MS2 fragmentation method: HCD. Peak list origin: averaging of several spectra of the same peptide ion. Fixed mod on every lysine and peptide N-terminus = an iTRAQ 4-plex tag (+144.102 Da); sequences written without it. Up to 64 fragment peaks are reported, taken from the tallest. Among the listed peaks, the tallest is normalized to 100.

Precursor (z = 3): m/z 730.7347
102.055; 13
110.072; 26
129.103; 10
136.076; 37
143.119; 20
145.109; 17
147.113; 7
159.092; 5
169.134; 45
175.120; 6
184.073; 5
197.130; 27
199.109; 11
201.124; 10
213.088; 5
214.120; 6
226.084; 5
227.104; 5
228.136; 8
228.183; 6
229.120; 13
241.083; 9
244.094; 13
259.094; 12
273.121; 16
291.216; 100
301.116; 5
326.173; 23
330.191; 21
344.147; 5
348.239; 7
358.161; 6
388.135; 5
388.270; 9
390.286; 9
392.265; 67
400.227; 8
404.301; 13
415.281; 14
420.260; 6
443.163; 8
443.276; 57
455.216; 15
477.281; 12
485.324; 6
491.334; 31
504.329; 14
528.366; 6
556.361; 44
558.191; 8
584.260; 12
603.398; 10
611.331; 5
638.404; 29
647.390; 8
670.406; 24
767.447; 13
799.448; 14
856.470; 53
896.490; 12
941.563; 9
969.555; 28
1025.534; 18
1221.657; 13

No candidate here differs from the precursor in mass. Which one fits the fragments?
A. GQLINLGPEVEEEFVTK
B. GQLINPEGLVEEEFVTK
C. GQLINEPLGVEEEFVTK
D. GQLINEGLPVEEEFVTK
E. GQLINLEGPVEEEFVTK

Answer: D
Matched b and y fragment ions: 11 for A, 11 for B, 12 for C, 16 for D and 14 for E.

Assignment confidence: near certain, 99%
Assigned peaks: 102.055 (imm E), 145.109 (whole tag), 169.134 (internal PV-CO), 197.130 (internal PV), 201.124 (internal VT), 226.084 (internal NE-H2O), 228.136 (internal IN), 229.120 (internal VE), 241.083 (internal EE-H2O), 244.094 (internal NE), 259.094 (internal EE), 291.216 (y1), 301.116 (internal NEG), 326.173 (internal PVE), 330.191 (b2), 358.161 (internal VEE), 388.135 (internal EEE), 392.265 (y2), 415.281 (a3), 443.276 (b3), 455.216 (internal PVEE), 491.334 (y3), 528.366 (a4), 556.361 (b4), 584.260 (internal PVEEE), 611.331 (y9++), 638.404 (y4), 670.406 (b5), 767.447 (y5), 799.448 (b6), 856.470 (b7), 896.490 (y6), 941.563 (a8), 969.555 (b8), 1025.534 (y7), 1221.657 (y9)